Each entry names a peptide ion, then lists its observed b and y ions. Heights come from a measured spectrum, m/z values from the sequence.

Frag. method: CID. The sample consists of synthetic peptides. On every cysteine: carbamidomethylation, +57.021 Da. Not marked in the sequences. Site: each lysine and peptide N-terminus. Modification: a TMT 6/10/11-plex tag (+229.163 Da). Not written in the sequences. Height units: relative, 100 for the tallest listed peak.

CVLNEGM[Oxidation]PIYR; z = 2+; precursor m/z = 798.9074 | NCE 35
338.182 <5> y2
376.692 <15> y6^2
390.201 <40> b1
489.269 <40> b2
548.319 <77> y4
554.776 <2> y9^2
602.353 <35> b3
604.311 <3> y10^2
695.354 <6> y5
716.396 <24> b4
752.376 <71> y6
845.439 <100> b5
881.419 <8> y7
902.460 <15> b6
995.461 <33> y8
1049.496 <69> b7
1108.546 <30> y9
1207.614 <22> y10
1259.633 <12> b9
1422.696 <9> b10

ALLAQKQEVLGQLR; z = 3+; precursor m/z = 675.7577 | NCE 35
288.203 <5> y2
301.207 <28> b1
343.221 <8> y6^2
414.291 <42> b2
416.262 <6> y3
471.772 <2> y8^2
473.283 <30> y4
527.375 <45> b3
542.368 <64> b6^2
586.367 <25> y5
598.413 <33> b4
606.397 <64> b7^2
650.401 <25> y9^2
685.436 <36> y6
714.430 <28> y10^2
720.453 <100> b9^2
726.471 <23> b5
749.949 <82> y11^2
776.995 <88> b10^2
805.506 <36> b11^2
806.491 <64> y12^2
814.478 <49> y7
863.033 <93> y13^2
869.535 <64> b12^2
926.077 <84> b13^2
942.537 <24> y8
1083.729 <2> b6
1299.795 <2> y9
1340.830 <2> b8
1439.899 <1> b9
1498.890 <1> y11

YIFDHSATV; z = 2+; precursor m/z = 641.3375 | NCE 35
219.134 <1> y2
393.234 <1> b1
453.240 <34> b5^2
496.756 <74> b6^2
506.318 <3> b2
514.262 <13> y5
532.274 <74> b7^2
582.798 <100> b8^2
629.289 <1> y6
653.386 <3> b3
768.413 <27> b4
776.357 <1> y7
905.472 <19> b5
992.504 <3> b6
1063.541 <5> b7

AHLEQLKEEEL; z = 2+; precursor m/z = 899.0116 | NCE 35
301.207 <8> b1
438.266 <17> b2
551.350 <13> b3
639.900 <29> b7^2
680.393 <22> b4
704.422 <27> b8^2
748.912 <20> y10^2
768.943 <56> b9^2
808.451 <17> b5
833.464 <100> b10^2
876.488 <24> y5
921.536 <9> b6
989.572 <12> y6
1117.630 <16> y7
1246.673 <25> y8
1359.757 <16> y9
1496.816 <14> y10

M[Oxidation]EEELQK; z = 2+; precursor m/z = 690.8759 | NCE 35
376.276 <100> y1
617.418 <100> y3
746.461 <100> y4
875.504 <100> y5

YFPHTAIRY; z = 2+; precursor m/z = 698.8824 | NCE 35
338.182 <1> y2
387.710 <3> b4^2
393.234 <14> b1
429.235 <6> y7^2
438.234 <5> b5^2
451.266 <2> y3
473.753 <7> b6^2
502.769 <3> y8^2
522.303 <3> y4
530.295 <3> b7^2
540.302 <16> b2
608.345 <100> b8^2
623.351 <3> y5
637.355 <1> b3
760.410 <1> y6
774.414 <4> b4
857.463 <27> y7
875.461 <2> b5
946.498 <3> b6
1004.531 <15> y8
1059.583 <4> b7

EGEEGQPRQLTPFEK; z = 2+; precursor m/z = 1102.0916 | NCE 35
359.213 <4> b1
376.276 <19> y1
416.234 <2> b2
505.318 <9> y2
545.277 <14> b3
546.319 <2> y7^2
652.387 <2> y3
672.896 <6> y9^2
674.319 <22> b4
727.875 <4> b11^2
731.341 <7> b5
736.925 <3> y10^2
749.440 <61> y4
765.435 <43> y11^2
829.957 <30> y12^2
850.487 <20> y5
859.399 <34> b6
894.478 <2> y13^2
914.457 <30> b14^2
922.989 <100> y14^2
956.452 <2> b7
963.571 <6> y6
1091.630 <1> y7
1112.553 <6> b8
1240.612 <6> b9
1344.784 <33> y9
1353.696 <13> b10
1454.744 <29> b11
1472.842 <2> y10
1529.864 <28> y11
1658.906 <8> y12
1698.865 <6> b13
1787.949 <1> y13
1827.907 <29> b14
1844.970 <11> y14

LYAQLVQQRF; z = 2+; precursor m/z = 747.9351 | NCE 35
322.187 <1> y2
343.254 <16> b1
450.246 <4> y3
459.761 <1> y7^2
495.280 <1> y8^2
506.318 <12> b2
577.355 <11> b3
578.305 <12> y4
665.396 <100> b9^2
677.373 <11> y5
705.413 <21> b4
790.457 <9> y6
818.497 <20> b5
917.566 <27> b6
918.516 <18> y7
989.553 <20> y8
1045.624 <8> b7
1152.616 <34> y9
1173.683 <4> b8

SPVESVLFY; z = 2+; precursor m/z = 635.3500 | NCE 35
329.150 <43> y2
442.234 <14> y3
513.323 <5> b3
828.466 <43> b6
941.551 <100> b7